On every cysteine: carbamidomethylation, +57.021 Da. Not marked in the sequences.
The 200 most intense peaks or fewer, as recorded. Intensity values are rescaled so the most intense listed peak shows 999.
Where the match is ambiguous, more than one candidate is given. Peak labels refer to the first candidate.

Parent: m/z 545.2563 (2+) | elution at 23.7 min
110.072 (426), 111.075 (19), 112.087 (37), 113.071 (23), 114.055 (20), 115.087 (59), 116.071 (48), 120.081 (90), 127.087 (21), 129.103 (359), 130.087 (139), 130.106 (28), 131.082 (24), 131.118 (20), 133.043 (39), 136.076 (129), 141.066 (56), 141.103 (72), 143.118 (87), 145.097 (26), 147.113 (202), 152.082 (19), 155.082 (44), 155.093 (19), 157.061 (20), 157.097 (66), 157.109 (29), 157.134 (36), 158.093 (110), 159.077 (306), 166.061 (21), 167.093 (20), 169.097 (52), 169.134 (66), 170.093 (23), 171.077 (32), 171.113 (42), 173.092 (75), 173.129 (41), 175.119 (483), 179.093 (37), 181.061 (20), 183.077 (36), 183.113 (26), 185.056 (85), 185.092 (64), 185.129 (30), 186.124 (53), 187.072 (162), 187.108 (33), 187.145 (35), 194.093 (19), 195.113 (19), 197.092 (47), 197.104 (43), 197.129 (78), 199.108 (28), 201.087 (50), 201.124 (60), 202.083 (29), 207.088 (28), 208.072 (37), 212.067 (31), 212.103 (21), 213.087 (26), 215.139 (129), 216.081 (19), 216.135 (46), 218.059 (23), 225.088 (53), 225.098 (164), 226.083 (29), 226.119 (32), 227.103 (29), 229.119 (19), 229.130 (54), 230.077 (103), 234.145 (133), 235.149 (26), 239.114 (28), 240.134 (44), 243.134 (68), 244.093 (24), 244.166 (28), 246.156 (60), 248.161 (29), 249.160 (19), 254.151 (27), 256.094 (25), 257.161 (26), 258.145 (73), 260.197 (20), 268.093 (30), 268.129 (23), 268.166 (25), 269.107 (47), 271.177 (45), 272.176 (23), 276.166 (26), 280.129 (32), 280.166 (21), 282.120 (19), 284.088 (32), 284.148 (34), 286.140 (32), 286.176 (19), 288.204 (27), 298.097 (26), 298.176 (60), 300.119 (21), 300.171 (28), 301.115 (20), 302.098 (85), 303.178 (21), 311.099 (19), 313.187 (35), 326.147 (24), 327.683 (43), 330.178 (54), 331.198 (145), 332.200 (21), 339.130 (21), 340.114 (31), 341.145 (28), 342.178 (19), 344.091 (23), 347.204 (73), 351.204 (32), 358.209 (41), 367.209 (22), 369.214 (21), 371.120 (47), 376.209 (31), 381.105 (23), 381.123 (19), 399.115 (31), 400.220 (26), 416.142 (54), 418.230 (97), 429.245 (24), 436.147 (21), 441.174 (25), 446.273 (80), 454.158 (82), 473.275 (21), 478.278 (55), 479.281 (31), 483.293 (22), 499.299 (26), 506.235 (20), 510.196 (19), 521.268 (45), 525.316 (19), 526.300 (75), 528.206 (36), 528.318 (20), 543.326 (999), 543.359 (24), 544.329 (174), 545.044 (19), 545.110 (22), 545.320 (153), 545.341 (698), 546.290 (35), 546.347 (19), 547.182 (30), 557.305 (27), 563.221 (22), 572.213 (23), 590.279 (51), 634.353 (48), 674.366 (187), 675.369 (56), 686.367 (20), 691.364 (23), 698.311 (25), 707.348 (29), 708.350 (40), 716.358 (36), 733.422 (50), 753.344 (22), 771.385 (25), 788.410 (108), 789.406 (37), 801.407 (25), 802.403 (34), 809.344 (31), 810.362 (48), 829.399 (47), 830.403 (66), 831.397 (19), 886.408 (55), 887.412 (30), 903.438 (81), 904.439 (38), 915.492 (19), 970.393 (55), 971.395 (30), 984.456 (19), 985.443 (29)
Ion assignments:
- y1, 175.119
- y2, 246.156
- y3, 347.204
- y4, 446.273
- y5, 543.326
- y6, 674.366
- y7, 788.410
- y8, 903.438
- b2, 187.072
- b3, 302.098
- b4, 416.142
- b5, 547.182
- y1-H2O, 157.109
- y1-NH3, 158.093
- y2-NH3, 229.130
- y3-NH3, 330.178
- y4-NH3, 429.245
- y5-H2O, 525.316
- y5-NH3, 526.300
- y7-NH3, 771.385
- y8-NH3, 886.408
- b3-H2O, 284.088
- b4-NH3, 399.115
- a2, 159.077
- internal-PVT-H2O, 280.166
- internal-PVT, 298.176
- internal-AN(deam)N, 301.115
- internal-PVTA, 369.214
- immonium R-NH3, 112.087
- y5 isotope, 544.329
- y6 isotope, 675.369
- y8-NH3 isotope, 887.412
- y8 isotope, 904.439
Proposed peptide: DAN(deam)NMPVTAR [0.99]
Mods: deamidation on N3
Calculated monoisotopic mass: 1088.4921 Da
Mass error: +5.5 ppm
Share of listed intensity explained: 31%
Backbone bonds with an ion: 8 of 9
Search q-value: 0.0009
Species: Mus musculus
Neutral mass: 1088.498 Da
Order taken from the database: D1-A2

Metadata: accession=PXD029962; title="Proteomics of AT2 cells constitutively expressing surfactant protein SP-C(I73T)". The sample comes from Mus musculus. Experimental condition: strain: C57BL/6J; material: isolated lung alveolar type 2 cells; genotype: Sftpc I73T knock-in with Emc3 deletion in AT2 cells (I73T/CreERT;Emc3 flox/flox). Digestion: trypsin. Instrument: Q Exactive HF (fragmentation by HCD).